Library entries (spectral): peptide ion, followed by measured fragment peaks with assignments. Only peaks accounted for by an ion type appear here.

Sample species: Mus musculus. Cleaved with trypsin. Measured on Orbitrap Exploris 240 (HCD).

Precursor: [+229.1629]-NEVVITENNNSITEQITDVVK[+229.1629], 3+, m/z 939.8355
201.120,10.7[int. SI] 230.167,100.0[cleaved tag] 231.093,13.0[int. TE] 376.270,98.1[y1] 473.248,18.5[b2]
475.338,46.3[y2] 572.315,53.6[b3] 574.404,29.6[y3] 671.381,76.6[b4] 784.463,73.7[b5]
790.474,56.4[y5] 885.505,15.0[b6] 903.558,12.1[y6] 1014.549,20.0[b7] 1031.610,9.7[y7]
1261.705,13.4[y9]
Posterior probability: 0.99

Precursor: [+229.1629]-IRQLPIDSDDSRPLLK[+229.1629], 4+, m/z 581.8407
230.166,27.8[cleaved tag] 244.136,10.7[int. SR] 314.206,12.0[b3++] 326.166,8.4[int. PID] 350.246,10.4[y4++]
370.746,12.7[b4++] 376.269,31.2[y1] 419.273,17.7[b5++] 471.811,100.0[y6++] 482.321,11.0[b2-NH3]
489.352,25.5[y2] 499.347,11.8[b2] 529.324,10.9[y7++] 533.326,52.0[b7++] 602.435,11.0[y3]
610.378,24.5[b3-NH3] 630.352,30.2[y9++] 634.354,26.9[b9++] 687.862,29.0[y10++] 691.865,59.0[b10++]
699.484,62.3[y4] 712.489,9.0[a4] 723.460,26.6[b4-NH3] 740.487,8.2[b4] 744.401,13.2[y11++]
792.929,28.6[y12++]
Posterior probability: 0.99

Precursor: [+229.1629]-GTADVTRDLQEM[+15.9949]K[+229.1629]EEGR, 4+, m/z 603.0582
112.085,12.1[immonium R-NH3] 158.090,8.1[y1-NH3] 175.116,15.3[y1] 230.166,26.4[cleaved tag] 232.137,31.0[y2]
361.178,10.0[y3] 465.756,13.0[b7++] 523.270,16.9[b8++] 574.294,95.1[b4] 587.058,95.2[prec-CH4SO++++]
587.308,100.0[prec-CH4SO++++ M+1] 643.839,9.6[b10++] 673.361,12.3[b5] 708.356,22.1[b11++] 1016.501,10.8[b14-NH3++]
Posterior probability: 0.99